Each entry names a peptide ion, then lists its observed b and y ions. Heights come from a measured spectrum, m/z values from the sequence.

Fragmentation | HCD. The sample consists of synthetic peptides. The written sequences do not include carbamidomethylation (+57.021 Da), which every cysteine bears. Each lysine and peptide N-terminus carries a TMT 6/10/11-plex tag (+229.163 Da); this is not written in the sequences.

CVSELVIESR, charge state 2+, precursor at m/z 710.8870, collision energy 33
(175.119,310) y(1)
(262.151,779) y(2)
(390.201,460) b(1)
(489.269,160) b(2)
(504.278,80) y(4)
(576.301,80) b(3)
(603.346,150) y(5)
(705.344,619) b(4)
(716.430,240) y(6)
(818.428,689) b(5)
(845.473,50) y(7)
(917.496,999) b(6)
(932.505,430) y(8)
(1030.580,330) b(7)
(1031.573,410) y(9)
(1159.623,290) b(8)
(1246.655,50) b(9)

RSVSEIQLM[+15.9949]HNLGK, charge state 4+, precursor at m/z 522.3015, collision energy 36
(237.155,13) b(2)++
(330.206,13) b(4)++
(376.276,221) y(1)
(386.271,13) b(1)
(394.727,182) b(5)++
(399.245,104) y(5)++
(433.297,921) y(2)
(451.269,195) b(6)++
(476.261,65) b(10)+++
(476.601,52) y(10)+++
(505.611,65) y(11)+++
(514.275,195) b(11)+++
(515.298,999) b(7)++
(546.381,571) y(3)
(551.970,26) b(12)+++
(571.840,623) b(8)++
(645.358,350) b(9)++
(659.404,13) b(4)
(660.424,415) y(4)
(713.887,26) b(10)++
(714.398,26) y(10)++
(788.446,52) b(5)
(797.483,65) y(5)
(901.530,52) b(6)
(1029.589,104) b(7)
(1142.673,26) b(8)

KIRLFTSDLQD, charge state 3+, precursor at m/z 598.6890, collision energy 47
(134.045,789) y(1)
(262.103,50) y(2)
(294.218,150) b(1)++
(350.760,140) b(2)++
(428.810,220) b(3)++
(485.352,50) b(4)++
(558.887,110) b(5)++
(587.428,230) b(1)
(609.410,90) b(6)++
(652.926,180) b(7)++
(700.512,50) b(2)
(710.440,999) b(8)++

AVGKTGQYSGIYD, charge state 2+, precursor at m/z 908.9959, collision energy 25
(297.108,40) y(2)
(301.207,70) b(1)
(400.276,80) b(2)
(486.816,10) b(6)++
(550.845,60) b(7)++
(554.246,10) y(5)
(632.377,140) b(8)++
(675.893,180) b(9)++
(704.403,230) b(10)++
(717.309,10) y(6)
(760.945,999) b(11)++
(814.555,30) b(4)
(842.477,719) b(12)++
(915.603,20) b(5)
(1100.683,30) b(7)
(1263.746,20) b(8)
(1417.716,30) y(11)
(1516.785,10) y(12)